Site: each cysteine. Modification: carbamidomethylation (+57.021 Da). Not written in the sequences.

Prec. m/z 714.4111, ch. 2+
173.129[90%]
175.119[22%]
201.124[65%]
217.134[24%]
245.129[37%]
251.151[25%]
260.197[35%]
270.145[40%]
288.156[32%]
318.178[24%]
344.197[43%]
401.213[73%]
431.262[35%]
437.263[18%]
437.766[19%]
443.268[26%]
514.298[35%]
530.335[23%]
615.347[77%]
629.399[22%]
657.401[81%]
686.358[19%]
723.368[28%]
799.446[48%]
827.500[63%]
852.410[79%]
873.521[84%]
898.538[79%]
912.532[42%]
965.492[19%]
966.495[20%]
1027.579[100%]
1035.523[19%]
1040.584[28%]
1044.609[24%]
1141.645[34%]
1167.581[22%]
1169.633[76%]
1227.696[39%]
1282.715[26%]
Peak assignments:
y1	175.119
y3	401.213
y4	514.298
y5	615.347
y7	827.500
y8	898.538
y9	1027.579
y11	1227.696
b2	201.124
b3	288.156
b3-H2O	270.145
a2	173.129
Likeliest peptide: SLSIEALVTIPER
ID confidence: 99%
Modifications: none
Error: +3.2 ppm
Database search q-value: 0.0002
Order taken from the database: S1-L2, L7-V8, P11-E12
Probably co-isolated: HLLETEELSNVPFVVLGNK (3+, m/z 713.39): b2 251.151, y3 318.178, y4 431.262, y6 629.399, b6 723.368, b7 852.410, y8 873.521, b8 965.492

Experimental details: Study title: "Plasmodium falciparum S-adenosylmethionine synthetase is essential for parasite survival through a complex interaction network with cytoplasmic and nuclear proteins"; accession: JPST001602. Sample details: organism: Plasmodium falciparum; strain: NF54; extract: streptavidin pull-down of biotinylated proteins; method: nanoLC-MS/MS Orbitrap Exploris 480 DDA positive mode. Proteolysis was carried out with trypsin. The fragments were produced by HCD.